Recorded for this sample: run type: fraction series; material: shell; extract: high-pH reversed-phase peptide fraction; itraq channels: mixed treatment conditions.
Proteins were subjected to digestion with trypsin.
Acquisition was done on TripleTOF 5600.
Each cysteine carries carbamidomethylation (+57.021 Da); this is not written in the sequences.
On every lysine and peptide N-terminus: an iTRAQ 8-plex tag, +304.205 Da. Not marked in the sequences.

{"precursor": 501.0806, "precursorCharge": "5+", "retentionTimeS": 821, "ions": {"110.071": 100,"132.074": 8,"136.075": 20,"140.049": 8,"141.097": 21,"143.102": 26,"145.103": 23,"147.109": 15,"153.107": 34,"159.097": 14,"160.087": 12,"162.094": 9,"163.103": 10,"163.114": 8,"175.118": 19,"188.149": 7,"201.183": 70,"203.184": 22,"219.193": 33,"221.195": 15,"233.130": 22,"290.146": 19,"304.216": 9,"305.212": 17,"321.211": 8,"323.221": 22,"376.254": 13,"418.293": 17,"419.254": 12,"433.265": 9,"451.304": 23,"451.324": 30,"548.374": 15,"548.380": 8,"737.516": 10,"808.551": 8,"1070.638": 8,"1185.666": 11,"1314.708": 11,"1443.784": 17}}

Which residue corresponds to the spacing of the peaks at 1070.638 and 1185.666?
The gap equals 115.028 and corresponds to aspartate (D), which has a residue mass of 115.027.

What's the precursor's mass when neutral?
It is 2500.367 Da, since (m/z − 1.00728) × 5 gives that value.

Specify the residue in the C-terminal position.
The residue is lysine (K).

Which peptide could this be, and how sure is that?
KAFDDEEHPYLPK, 99%

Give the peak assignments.
451.32 is y1, 548.37 is y2, 737.52 is b1, 808.55 is b2, 1070.64 is b4, 1185.67 is b5, 1314.71 is b6, 1443.78 is b7, 110.07 is immonium H, 136.08 is immonium Y, 305.21 is intact tag

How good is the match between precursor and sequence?
Against the calculated m/z of 501.0819, the error is -2.5 ppm.

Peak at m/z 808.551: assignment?
The ion at m/z 808.551 is b2, corresponding to the first 2 residues (KA), charge 1+.

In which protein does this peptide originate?
asparagine synthase (glutamine-hydrolyzing) (Ahy_A01g004386, A0A445EVY7), residues 478 to 490; it is shared, with other genes numbering 1.